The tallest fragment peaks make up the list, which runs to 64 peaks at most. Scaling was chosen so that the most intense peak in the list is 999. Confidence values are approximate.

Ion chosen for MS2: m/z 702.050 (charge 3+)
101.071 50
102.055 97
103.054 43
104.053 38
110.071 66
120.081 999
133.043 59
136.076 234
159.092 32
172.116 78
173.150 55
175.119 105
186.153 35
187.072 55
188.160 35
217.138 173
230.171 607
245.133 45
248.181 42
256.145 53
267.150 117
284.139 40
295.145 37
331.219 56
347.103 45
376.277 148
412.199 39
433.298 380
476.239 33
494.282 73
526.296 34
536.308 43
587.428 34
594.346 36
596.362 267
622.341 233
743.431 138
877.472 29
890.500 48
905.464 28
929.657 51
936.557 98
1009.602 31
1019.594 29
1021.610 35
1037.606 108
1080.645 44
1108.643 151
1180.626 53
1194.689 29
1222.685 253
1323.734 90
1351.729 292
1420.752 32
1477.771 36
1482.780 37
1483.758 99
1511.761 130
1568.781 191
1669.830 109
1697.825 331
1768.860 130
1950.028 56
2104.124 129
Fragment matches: 175.119 = y1, 536.308 = y7(2+), 331.219 = b1, 494.282 = b2, 622.341 = b3, 594.346 = a3, 412.199 = internal QPW, 101.071 = imm(Q), 120.081 = imm(F), 136.076 = imm(Y), 159.092 = imm(W), 230.171 = whole tag
Candidate: (tmt)-TYQPWQFFASSK(tmt)R
Confidence in the match: 0.99
Intensity explained: 34%
Bond coverage: 5 of 12
Protein: Laminin subunit alpha-5 (LAMA5, O15230)
Protein positions: 181-193
Organism: Homo sapiens
Precursor neutral mass: 2103.128 Da

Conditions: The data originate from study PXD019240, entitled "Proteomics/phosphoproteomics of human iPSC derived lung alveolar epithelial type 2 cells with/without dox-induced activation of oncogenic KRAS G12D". Material from Homo sapiens was analysed. Sample details: strain: iPSC line with NKX2-1 GFP and SFTPC tdTomato reporters; material: iPSC-derived alveolar epithelial type 2 cells; genotype: doxycycline-inducible KRAS G12D in AAVS1; extract: whole proteome; tmt mix: doxycycline vs vehicle. The proteins were cleaved with trypsin. Recorded on Q Exactive HF-X. These are deconvoluted peaks, so an ion of higher charge, the precursor included, can appear at its 1+ m/z.